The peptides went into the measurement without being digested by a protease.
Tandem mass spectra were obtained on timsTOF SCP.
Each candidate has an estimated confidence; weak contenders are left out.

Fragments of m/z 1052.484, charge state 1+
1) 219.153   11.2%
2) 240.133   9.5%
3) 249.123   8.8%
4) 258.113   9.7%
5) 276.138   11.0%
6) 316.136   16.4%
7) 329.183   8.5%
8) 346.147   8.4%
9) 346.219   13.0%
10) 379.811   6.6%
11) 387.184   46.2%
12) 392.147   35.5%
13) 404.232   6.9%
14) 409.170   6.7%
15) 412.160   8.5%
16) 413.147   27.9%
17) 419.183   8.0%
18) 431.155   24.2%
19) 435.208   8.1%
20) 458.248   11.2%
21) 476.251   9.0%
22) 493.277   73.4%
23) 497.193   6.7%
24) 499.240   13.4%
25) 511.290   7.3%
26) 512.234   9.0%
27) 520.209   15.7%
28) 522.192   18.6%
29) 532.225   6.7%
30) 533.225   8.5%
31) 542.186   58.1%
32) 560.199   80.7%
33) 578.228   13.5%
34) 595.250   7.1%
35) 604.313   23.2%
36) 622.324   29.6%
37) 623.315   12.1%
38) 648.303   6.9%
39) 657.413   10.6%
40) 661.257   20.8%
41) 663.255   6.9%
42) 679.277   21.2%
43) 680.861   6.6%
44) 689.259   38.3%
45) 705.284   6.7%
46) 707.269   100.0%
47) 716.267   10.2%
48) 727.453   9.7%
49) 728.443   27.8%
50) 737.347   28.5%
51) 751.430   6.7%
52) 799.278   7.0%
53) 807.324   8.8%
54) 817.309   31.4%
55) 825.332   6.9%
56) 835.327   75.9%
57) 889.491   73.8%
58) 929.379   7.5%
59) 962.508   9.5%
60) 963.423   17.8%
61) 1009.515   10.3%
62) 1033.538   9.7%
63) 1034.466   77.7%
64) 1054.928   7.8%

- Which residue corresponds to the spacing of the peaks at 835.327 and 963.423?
  The residue mass of lysine (K) is 128.095, which matches the gap of 128.096.

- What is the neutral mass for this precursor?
  Evaluating 1 × (m/z − 1.00728) gives 1051.477 Da.

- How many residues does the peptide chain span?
  8 residues in total.

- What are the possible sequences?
  1) EWDEFQKA [high]

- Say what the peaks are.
  493.277 = y4, 622.324 = y5 +E, 737.347 = y6 +D, 431.155 = b3 +EWD, 560.199 = b4 +E, 707.269 = b5 +F, 835.327 = b6 +Q, 963.423 = b7 +K, 476.251 = y4-NH3, 604.313 = y5-H2O, 542.186 = b4-H2O, 689.259 = b5-H2O, 817.309 = b6-H2O, 679.277 = a5, 807.324 = a6, 1034.466 = parent-H2O, 276.138 = internal-FQ, 392.147 = internal-DEF, 404.232 = internal-FQK, 520.209 = internal-DEFQ, 578.228 = internal-WDEF